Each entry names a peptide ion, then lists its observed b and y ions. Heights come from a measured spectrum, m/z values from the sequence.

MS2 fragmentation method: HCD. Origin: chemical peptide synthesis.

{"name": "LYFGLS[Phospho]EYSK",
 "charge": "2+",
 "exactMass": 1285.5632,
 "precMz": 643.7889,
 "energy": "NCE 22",
 "peak_list": [[147.113, 4, "y1"], [234.145, 4, "y2"], [277.155, 66, "b2"], [397.208, 2, "y3"], [424.223, 10, "b3"], [481.245, 5, "b4"], [505.715, 54, "y8++"], [526.251, 4, "y4"], [587.247, 17, "y9++"], [594.329, 11, "b5"], [693.249, 10, "y5"], [806.333, 3, "y6"], [863.355, 35, "y7"], [1010.423, 100, "y8"], [1173.486, 8, "y9"]]}

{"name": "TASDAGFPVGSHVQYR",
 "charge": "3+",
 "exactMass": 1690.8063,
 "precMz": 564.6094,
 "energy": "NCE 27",
 "peak_list": [[173.092, 47, "b2"], [175.119, 3, "y1"], [260.124, 5, "b3"], [338.182, 2, "y2"], [351.688, 1, "y5++"], [375.151, 4, "b4"], [423.714, 4, "y7++"], [446.188, 3, "b5"], [466.241, 6, "y3"], [473.249, 2, "y8++"], [521.775, 84, "y9++"], [565.309, 100, "y4"], [595.309, 15, "y10++"], [623.820, 34, "y11++"], [659.339, 27, "y12++"], [702.368, 5, "y5"], [716.852, 15, "y13++"], [760.368, 63, "y14++"], [789.400, 5, "y6"], [795.887, 5, "y15++"], [846.422, 16, "y7"], [945.490, 4, "y8"], [1042.543, 39, "y9"]]}

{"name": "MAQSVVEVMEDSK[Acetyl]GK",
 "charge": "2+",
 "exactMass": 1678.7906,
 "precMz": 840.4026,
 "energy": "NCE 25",
 "peak_list": [[147.113, 3, "y1"], [203.085, 5, "b2"], [204.134, 7, "y2"], [331.143, 19, "b3"], [374.240, 4, "y3"], [418.175, 11, "b4"], [461.272, 9, "y4"], [517.244, 18, "b5"], [576.299, 9, "y5"], [616.312, 10, "b6"], [705.341, 39, "y6"], [739.364, 10, "y13++"], [745.355, 7, "b7"], [774.882, 3, "y14++"], [836.382, 47, "y7"], [844.423, 10, "b8"], [935.450, 28, "y8"], [975.464, 2, "b9"], [1064.493, 52, "y9"], [1163.561, 100, "y10"], [1262.630, 16, "y11"], [1349.662, 23, "y12"], [1477.720, 2, "y13"]]}

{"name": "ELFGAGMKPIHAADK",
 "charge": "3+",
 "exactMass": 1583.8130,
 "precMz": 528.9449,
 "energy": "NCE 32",
 "peak_list": [[147.113, 14, "y1"], [243.134, 19, "b2"], [262.140, 13, "y2"], [271.140, 5, "y5++"], [333.177, 10, "y3"], [376.208, 6, "y7++"], [404.214, 18, "y4"], [440.256, 9, "y8++"], [505.776, 7, "y9++"], [534.287, 36, "y10++"], [541.273, 17, "y5"], [569.805, 28, "y11++"], [598.316, 100, "y12++"], [654.357, 4, "y6"], [671.850, 76, "y13++"], [719.861, 2, "b14++"], [728.392, 4, "y14++"], [751.410, 55, "y7"], [879.505, 9, "y8"], [1010.545, 4, "y9"], [1067.567, 3, "y10"]]}

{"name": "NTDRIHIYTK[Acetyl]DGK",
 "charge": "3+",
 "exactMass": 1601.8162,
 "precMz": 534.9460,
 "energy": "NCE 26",
 "peak_list": [[147.113, 16, "y1"], [204.134, 72, "y2"], [216.098, 4, "b2"], [319.161, 7, "y3"], [369.188, 75, "b6++"], [425.730, 43, "b7++"], [433.735, 15, "y7++"], [489.267, 6, "y4"], [507.262, 9, "b8++"], [590.314, 26, "y5"], [600.310, 16, "b5"], [636.857, 5, "y10++"], [694.370, 27, "y11++"], [700.352, 100, "b11++"], [728.863, 9, "b12++"], [737.369, 49, "b6"], [744.894, 21, "y12++"], [753.378, 76, "y6"], [850.453, 16, "b7"], [866.462, 24, "y7"]]}